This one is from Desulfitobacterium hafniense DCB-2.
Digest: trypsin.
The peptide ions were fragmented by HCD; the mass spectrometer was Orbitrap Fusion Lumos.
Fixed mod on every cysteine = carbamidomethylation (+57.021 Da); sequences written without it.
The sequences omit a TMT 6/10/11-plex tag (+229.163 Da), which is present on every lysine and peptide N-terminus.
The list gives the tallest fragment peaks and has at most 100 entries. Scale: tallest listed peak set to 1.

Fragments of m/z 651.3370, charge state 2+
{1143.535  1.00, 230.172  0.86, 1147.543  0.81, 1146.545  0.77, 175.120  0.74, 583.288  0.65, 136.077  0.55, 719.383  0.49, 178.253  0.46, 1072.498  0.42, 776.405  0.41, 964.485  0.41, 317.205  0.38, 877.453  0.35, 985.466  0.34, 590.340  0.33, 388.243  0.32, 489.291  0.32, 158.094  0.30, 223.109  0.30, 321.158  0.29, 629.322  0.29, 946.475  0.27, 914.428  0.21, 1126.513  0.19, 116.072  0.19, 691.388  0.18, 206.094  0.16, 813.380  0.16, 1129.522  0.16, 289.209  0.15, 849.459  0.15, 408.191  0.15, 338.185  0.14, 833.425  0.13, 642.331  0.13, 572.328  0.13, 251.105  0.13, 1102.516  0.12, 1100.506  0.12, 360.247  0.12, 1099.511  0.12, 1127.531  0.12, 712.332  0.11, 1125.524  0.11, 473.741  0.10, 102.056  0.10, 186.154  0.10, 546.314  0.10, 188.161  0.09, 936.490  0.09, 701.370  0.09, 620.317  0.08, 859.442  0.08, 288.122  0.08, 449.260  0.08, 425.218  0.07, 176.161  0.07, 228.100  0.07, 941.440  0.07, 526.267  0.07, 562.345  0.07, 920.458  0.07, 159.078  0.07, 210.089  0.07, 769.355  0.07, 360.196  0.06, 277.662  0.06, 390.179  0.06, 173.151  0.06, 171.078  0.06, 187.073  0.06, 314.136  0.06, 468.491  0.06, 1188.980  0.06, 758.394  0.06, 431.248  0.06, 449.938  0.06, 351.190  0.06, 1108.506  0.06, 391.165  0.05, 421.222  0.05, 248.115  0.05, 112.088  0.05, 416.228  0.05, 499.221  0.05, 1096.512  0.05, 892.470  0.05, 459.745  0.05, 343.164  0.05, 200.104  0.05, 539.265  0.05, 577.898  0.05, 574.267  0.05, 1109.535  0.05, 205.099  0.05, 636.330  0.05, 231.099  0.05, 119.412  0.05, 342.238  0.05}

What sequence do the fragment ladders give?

From precursor m/z 651.3370 and charge 2+, the neutral mass comes to 1300.659 Da.

y fragments, read from the C-terminus, starting with one water and one proton (19.018):
y1 175.120: +156.102 = R
y2 338.185: +163.065 = Y
y3 425.218: +87.033 = S
y4 526.267: +101.049 = T
y5 583.288: +57.021 = G
y6 712.332: +129.044 = E
y7 813.380: +101.048 = T
y8 914.428: +101.048 = T
y9 985.466: +71.038 = A
MH+ - last y ion: 316.20 = S with the terminal +229.16

For the b series, read from the N-terminus and start from a proton (1.007):
b1 317.205: +316.198 = S with the terminal +229.16
b2 388.243: +71.038 = A
b3 489.291: +101.048 = T
b4 590.340: +101.049 = T
b5 719.383: +129.043 = E
b6 776.405: +57.022 = G
b7 877.453: +101.048 = T
b8 964.485: +87.032 = S
Gap from the last b ion to MH+ - H2O: 319.17 = perhaps R + Y (order unknown)

matched_peptide = SATTEGTSYR; calculated_mass = 1300.646 Da.

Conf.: 0.99
Peak assignments: 175.120 (y1+); 338.185 (y2+); 425.218 (y3+); 526.267 (y4+); 583.288 (y5+); 712.332 (y6+); 813.380 (y7+); 914.428 (y8+); 985.466 (y9+); 317.205 (b1+); 388.243 (b2+); 489.291 (b3+); 590.340 (b4+); 719.383 (b5+); 776.405 (b6+); 877.453 (b7+); 964.485 (b8+); 158.094 (y1-NH3+); 321.158 (y2-NH3+); 408.191 (y3-NH3+); 572.328 (b4-H2O+); 701.370 (b5-H2O+); 758.394 (b6-H2O+); 859.442 (b7-H2O+); 946.475 (b8-H2O+); 1109.535 (b9-H2O+); 289.209 (a1+); 360.247 (a2+); 562.345 (a4+); 691.388 (a5+); 849.459 (a7+); 936.490 (a8+); 642.331 (prec-H2O++); 159.078 (int(GT)); 187.073 (int(EG)); 223.109 (int(SY-CO)); 231.099 (int(TE)); 251.105 (int(SY)); 288.122 (int(TEG)); 102.056 (imm(E)); 112.088 (imm(R-NH3)); 136.077 (imm(Y)); 230.172 (cleaved tag)